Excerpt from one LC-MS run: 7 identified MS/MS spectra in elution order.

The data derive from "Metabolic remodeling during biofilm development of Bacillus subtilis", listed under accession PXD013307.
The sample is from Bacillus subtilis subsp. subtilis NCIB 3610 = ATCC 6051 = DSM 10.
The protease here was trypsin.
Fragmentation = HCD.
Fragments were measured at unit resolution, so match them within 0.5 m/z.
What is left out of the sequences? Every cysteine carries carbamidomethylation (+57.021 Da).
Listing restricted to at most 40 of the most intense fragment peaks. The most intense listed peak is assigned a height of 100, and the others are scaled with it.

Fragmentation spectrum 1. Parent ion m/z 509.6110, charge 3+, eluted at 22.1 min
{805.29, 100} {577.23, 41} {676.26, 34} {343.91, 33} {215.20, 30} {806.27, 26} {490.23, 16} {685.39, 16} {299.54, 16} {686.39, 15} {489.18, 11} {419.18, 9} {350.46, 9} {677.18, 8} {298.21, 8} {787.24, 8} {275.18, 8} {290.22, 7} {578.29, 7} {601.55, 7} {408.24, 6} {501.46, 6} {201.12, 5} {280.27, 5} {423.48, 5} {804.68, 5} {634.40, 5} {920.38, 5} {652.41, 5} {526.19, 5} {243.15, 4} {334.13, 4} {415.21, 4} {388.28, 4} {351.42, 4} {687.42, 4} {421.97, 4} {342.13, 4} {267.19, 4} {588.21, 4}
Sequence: LM(+15.99)HQVGCPVTIKK (prob. 0.90)
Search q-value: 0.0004; Taxon: Bacillus subtilis; Neutral mass: 1525.811 Da
Fragment assignments: 243.15: b2-H2O, 275.18: y2, 388.28: y3, 423.48: y7++, 489.18: y4, 501.46: y9++, 526.19: b4, 588.21: y5, 685.39: y6

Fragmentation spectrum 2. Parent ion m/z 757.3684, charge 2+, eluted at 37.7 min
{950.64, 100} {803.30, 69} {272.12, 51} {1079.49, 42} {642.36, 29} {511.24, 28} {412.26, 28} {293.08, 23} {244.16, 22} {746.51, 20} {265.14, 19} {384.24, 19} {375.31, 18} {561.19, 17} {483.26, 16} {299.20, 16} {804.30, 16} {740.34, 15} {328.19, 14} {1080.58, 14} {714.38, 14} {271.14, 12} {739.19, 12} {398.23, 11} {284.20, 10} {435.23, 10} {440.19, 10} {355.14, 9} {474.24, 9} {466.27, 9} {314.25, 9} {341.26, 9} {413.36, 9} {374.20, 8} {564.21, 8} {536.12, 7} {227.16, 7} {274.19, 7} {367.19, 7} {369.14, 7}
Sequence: DGVYEFGGQSVTVR (prob. 0.99)
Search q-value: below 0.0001; Taxon: Bacillus subtilis; Neutral mass: 1512.722 Da
Fragment assignments: 244.16: a3, 272.12: b3, 274.19: y2, 374.20: y7++, 375.31: y3, 435.23: b4, 474.24: y4, 536.12: a5, 561.19: y5, 564.21: b5, 740.34: a7, 746.51: y7, 803.30: y8, 804.30: y8 iso1, 950.64: y9, 1079.49: y10, 1080.58: y10 iso1

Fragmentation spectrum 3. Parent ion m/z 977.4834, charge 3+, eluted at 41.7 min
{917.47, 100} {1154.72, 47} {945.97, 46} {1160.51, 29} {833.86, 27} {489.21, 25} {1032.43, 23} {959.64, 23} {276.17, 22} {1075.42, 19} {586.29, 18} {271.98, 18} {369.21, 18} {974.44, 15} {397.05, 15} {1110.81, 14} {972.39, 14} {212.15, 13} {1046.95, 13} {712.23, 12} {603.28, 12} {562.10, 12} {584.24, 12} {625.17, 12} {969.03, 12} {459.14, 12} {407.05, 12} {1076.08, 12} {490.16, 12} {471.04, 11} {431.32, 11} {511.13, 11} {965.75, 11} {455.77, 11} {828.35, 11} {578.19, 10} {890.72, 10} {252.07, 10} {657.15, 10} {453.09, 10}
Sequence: GTTHNLSAGPVDDLSINVYDRTDGSGLR (prob. 0.90)
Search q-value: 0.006; Taxon: Bacillus subtilis; Neutral mass: 2929.428 Da
Fragment assignments: 369.21: a4, 397.05: b4, 431.32: y8++, 489.21: y5, 511.13: b5, 586.29: y6-H2O, 833.86: y15++ or b24+++, 969.03: b19-H2O++, 1046.95: y19++, 1075.42: y20++, 1110.81: y21++

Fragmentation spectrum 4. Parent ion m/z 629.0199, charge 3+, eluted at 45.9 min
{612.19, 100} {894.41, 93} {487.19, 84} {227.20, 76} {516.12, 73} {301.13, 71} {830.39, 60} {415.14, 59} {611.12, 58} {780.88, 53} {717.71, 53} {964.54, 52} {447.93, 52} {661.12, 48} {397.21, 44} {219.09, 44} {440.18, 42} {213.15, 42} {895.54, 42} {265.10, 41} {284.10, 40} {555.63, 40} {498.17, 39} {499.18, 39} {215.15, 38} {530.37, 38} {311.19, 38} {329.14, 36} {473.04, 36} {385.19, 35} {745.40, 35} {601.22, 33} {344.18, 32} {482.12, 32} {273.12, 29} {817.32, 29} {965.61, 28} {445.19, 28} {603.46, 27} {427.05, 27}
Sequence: TAETLFLSQPTVTVHIK (prob. 0.90)
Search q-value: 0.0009; Taxon: Bacillus subtilis; Neutral mass: 1884.038 Da
Fragment assignments: 397.21: y3, 447.93: y8++, 516.12: b5, 555.63: y10++, 612.19: y11++, 745.40: b14++, 894.41: y8, 895.54: y8 iso1

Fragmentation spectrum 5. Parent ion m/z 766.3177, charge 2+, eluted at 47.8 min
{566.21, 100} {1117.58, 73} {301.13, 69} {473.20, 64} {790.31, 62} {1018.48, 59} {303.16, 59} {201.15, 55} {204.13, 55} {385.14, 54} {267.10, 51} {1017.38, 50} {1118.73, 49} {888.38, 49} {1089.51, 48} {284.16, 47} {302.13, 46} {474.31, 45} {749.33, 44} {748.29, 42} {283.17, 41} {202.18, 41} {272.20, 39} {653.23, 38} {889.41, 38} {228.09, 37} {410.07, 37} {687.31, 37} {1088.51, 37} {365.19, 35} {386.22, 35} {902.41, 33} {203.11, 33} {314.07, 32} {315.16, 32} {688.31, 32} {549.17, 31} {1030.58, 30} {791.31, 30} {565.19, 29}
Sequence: M(+15.99)FDYAFDNFSMK (prob. 0.90)
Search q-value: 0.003; Taxon: Bacillus subtilis; Neutral mass: 1530.621 Da
Fragment assignments: 267.10: a2, 365.19: y3, 410.07: b3, 888.38: y7

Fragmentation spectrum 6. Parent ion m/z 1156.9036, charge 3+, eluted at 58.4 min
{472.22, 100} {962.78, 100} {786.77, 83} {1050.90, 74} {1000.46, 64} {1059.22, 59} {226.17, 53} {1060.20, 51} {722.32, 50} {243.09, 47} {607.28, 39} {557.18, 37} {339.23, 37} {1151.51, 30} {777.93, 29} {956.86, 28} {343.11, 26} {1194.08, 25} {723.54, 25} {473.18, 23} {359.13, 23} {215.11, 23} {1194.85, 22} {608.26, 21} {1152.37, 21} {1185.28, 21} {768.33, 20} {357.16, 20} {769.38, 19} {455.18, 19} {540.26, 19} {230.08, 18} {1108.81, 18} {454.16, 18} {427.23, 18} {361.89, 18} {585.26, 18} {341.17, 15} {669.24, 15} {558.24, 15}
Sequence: LENDLPQLCGLVPVSFDFSTNREDDYLRR (prob. 0.90)
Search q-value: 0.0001; Taxon: Bacillus subtilis; Neutral mass: 3467.689 Da
Fragment assignments: 215.11: a2, 243.09: b2, 357.16: b3, 361.89: y5++, 427.23: y3-NH3, 454.16: b4-H2O, 455.18: b4-NH3, 472.22: b4, 473.18: b4 iso1, 585.26: b5, 607.28: y4, 669.24: y10++, 722.32: y5, 1059.22: y17++, 1108.81: y18++, 1194.08: y20++

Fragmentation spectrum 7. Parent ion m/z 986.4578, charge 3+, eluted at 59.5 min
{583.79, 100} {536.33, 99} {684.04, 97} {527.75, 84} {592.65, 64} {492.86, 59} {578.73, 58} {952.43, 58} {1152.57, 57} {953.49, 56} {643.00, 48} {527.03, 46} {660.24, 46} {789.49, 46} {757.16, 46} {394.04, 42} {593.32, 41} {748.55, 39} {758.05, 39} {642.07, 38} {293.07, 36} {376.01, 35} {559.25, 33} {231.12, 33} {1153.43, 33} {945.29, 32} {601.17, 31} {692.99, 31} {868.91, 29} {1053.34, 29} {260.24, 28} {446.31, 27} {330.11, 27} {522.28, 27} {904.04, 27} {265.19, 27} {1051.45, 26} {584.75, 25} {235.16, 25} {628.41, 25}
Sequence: AYNHDMHDSLVTEYETVYETLDALK (prob. 0.99)
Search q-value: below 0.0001; Taxon: Bacillus subtilis; Neutral mass: 2956.352 Da
Fragment assignments: 235.16: b2, 260.24: y2, 446.31: y4, 492.86: b8++, 536.33: b9++, 559.25: y5, 592.65: b10++, 601.17: b5, 660.24: y6, 692.99: b12++, 757.16: b13++, 789.49: y7, 952.43: y8, 1051.45: y9, 1053.34: b9-H2O, 1152.57: y10, 1153.43: y10 iso1